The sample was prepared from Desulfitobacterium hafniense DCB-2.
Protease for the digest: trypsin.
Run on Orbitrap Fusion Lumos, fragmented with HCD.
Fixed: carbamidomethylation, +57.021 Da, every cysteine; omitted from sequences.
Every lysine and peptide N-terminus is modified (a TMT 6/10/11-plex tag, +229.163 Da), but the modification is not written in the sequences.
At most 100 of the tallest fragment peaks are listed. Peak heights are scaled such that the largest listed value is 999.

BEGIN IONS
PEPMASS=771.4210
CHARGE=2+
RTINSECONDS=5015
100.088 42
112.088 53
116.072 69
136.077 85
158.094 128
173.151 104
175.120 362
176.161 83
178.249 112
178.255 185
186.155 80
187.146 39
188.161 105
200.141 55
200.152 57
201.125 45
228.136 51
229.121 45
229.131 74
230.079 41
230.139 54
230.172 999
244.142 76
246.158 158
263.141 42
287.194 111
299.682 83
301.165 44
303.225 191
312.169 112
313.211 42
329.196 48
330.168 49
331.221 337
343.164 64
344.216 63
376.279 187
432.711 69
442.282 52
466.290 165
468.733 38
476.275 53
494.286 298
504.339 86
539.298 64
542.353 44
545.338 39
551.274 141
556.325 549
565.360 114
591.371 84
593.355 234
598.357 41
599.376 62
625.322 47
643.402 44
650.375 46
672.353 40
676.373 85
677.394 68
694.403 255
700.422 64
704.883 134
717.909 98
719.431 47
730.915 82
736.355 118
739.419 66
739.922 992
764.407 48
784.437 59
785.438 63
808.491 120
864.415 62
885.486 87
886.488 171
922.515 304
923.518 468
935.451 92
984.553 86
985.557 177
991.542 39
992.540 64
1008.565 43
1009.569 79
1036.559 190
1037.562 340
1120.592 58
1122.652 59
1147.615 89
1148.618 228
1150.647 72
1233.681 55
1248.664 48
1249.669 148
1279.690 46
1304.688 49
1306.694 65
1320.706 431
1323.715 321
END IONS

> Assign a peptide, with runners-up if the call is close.
TYVTLDNLM(+15.99)AR [0.99]

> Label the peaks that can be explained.
112.088 R-NH3 immonium | 136.077 Y immonium | 158.094 y1-NH3 | 175.120 y1 | 229.131 y2-NH3 | 230.172 tag ion | 246.158 y2 | 303.225 a1 | 329.196 y3-CH4SO | 330.168 internal-TLD | 331.221 b1 | 343.164 internal-LDN | 442.282 y4-CH4SO | 466.290 a2 | 476.275 b2-H2O | 494.286 b2 | 556.325 y5-CH4SO | 565.360 a3 | 593.355 b3 | 694.403 b4 | 739.419 p-CH4SO²⁺ | 784.437 y7-CH4SO | 885.486 y8-CH4SO | 922.515 b6 | 984.553 y9-CH4SO | 1008.565 a7 | 1036.559 b7 | 1147.615 y10-CH4SO

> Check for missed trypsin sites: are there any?
Zero missed sites.